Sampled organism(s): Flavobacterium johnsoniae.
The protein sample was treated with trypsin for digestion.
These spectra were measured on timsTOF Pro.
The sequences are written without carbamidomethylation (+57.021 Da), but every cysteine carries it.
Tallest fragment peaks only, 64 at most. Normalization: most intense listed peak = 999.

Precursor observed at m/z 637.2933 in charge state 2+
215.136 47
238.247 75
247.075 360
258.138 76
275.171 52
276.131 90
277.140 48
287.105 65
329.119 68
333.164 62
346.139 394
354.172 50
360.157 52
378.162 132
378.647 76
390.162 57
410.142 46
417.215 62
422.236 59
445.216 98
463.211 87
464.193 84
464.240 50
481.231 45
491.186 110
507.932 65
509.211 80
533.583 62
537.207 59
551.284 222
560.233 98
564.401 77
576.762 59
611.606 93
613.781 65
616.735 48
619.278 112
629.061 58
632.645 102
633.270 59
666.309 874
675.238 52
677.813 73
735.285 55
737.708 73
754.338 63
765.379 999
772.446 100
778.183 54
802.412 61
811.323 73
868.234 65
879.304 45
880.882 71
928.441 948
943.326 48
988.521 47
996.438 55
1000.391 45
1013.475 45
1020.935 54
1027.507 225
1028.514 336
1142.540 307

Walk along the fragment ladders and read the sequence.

Converting the precursor at m/z 637.2933 (2+) to neutral mass gives 1272.572 Da.

y-ion ladder, read starting at the C-terminus, from H2O plus a proton (19.018):
y2 275.171: +256.153 = a gap that could be K + Q
y3 422.236: +147.065 = F
y4 551.284: +129.048 = E
y5 666.309: +115.025 = D
y6 765.379: +99.070 = V
y7 928.441: +163.062 = Y
y8 1027.507: +99.066 = V
y9 1142.540: +115.033 = D
The gap from the last y ion to the whole peptide (MH+) is 131.04, which corresponds to M

Reading the b ions from the N-terminus, with a proton (1.007) as the start:
b2 247.075: +246.068 = a gap that could be D + M
b3 346.139: +99.064 = V
b4 509.211: +163.072 = Y

From these steps alone: MDVYVDEF<gap 256.153>.

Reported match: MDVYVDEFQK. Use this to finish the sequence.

The gap of 256.153 is QK, calculated 256.154.
Its calculated mass is 1272.570 Da, and the precursor gives 1272.572.

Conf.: 0.99
Peak identities: 247.075 b(2), 275.171 y(2), 346.139 b(3), 422.236 y(3), 509.211 b(4), 551.284 y(4), 666.309 y(5), 765.379 y(6), 928.441 y(7), 1027.507 y(8), 1142.540 y(9)